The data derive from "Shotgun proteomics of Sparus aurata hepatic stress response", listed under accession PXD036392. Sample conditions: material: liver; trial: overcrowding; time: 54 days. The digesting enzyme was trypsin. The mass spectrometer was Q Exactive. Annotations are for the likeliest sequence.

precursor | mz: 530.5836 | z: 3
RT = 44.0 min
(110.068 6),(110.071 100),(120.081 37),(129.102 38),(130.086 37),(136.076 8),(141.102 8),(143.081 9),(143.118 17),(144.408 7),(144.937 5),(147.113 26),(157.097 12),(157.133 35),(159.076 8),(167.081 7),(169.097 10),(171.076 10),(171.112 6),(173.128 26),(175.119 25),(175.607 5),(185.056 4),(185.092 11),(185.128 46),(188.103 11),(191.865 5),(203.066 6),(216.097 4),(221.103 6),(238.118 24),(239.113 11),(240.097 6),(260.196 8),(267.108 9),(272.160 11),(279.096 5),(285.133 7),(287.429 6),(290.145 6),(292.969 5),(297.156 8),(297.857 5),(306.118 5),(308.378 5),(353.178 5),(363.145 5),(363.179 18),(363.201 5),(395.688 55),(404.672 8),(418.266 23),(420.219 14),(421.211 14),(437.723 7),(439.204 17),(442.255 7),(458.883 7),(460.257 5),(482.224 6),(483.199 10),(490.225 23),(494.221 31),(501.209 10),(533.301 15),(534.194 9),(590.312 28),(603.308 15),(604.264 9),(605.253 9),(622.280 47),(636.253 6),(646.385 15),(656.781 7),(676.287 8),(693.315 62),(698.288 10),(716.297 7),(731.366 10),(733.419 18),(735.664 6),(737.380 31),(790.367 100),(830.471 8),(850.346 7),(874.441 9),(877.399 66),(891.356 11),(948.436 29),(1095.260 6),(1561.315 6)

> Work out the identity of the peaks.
{"y(1)": 147.113, "y(2)": 260.196, "y(4)": 418.266, "y(6)": 590.312, "y(7)": 737.380, "y(8)": 874.441, "y(8)(2+)": 437.723, "y(12)(3+)": 458.883, "b(2)": 216.097, "b(6)": 716.297, "y(1)-H2O": 129.102, "y(1)-NH3": 130.086, "b(6)-H2O": 698.288, "a(2)": 188.103, "int. TGL": 272.160, "int. HESF": 501.209, "H immonium": 110.071, "F immonium": 120.081}

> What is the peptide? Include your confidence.
1) NTHESFHFGDTGLK, probability 0.99